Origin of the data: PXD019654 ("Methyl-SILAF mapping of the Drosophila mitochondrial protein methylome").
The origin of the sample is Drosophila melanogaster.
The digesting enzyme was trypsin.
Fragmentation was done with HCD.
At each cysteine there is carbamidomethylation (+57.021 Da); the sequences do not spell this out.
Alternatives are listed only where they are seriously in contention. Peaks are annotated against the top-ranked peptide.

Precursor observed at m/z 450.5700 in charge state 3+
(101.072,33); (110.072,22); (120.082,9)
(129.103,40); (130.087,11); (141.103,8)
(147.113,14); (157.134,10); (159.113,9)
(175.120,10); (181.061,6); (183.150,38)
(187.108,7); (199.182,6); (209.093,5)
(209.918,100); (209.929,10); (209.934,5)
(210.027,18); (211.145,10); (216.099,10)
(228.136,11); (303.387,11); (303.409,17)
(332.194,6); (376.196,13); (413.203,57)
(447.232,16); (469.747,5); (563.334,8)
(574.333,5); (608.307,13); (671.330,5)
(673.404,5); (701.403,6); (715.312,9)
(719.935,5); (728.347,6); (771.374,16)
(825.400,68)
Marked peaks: 175.120 y1 +R, 376.196 y4 +GSG, 447.232 y5 +A, 671.330 y7 +SH, 728.347 y8 +G, 825.400 y9 +P, 413.203 y9++, 469.747 y10++ +I, 187.108 b2 +VS, 159.113 a2, 216.099 internal AGS, 101.072 imm. Q, 110.072 imm. H
Peptide: VSQPIPGSHAGSGR 0.99
Mods: none
Cleavages seen: 8 of 13